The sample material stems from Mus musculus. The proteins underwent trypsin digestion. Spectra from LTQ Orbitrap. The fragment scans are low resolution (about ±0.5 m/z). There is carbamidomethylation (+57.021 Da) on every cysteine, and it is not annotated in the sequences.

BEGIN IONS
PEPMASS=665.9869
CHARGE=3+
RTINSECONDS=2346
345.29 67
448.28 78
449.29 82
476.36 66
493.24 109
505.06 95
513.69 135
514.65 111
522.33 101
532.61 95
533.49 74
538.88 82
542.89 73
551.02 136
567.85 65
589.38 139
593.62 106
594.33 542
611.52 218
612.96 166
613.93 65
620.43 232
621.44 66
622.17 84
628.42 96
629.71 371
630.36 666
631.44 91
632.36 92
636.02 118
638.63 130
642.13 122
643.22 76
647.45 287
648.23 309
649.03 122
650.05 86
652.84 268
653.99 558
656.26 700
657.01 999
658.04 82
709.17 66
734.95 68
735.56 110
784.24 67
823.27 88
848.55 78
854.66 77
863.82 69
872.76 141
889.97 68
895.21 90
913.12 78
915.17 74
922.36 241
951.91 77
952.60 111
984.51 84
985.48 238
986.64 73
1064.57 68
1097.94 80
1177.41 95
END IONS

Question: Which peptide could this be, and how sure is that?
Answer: AMHQSQTMEGCSSPIVVK(+6)
Estimated confidence: 99%

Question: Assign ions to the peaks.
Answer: 448.28 y8(2+), 648.23 y6, 657.01 y12(2+), 735.56 y7, 784.24 b7, 823.27 b15(2+), 922.36 b17(2+), 952.60 y9, 1064.57 y10-17

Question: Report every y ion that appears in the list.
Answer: y6, y7, y8, y9 and y12.

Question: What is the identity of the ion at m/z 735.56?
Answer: The peak at m/z 735.56 belongs to y7, i.e. the last 7 residues (SSPIVVK), charge 1+.

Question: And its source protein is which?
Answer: CUGBP Elav-like family member 2 (Celf2, Q9Z0H4), residues 191 to 208.

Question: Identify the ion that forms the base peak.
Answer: Ion: y12(2+). m/z: 657.01. Corresponds to the last 12 residues (TMEGCSSPIVVK), charge 2+.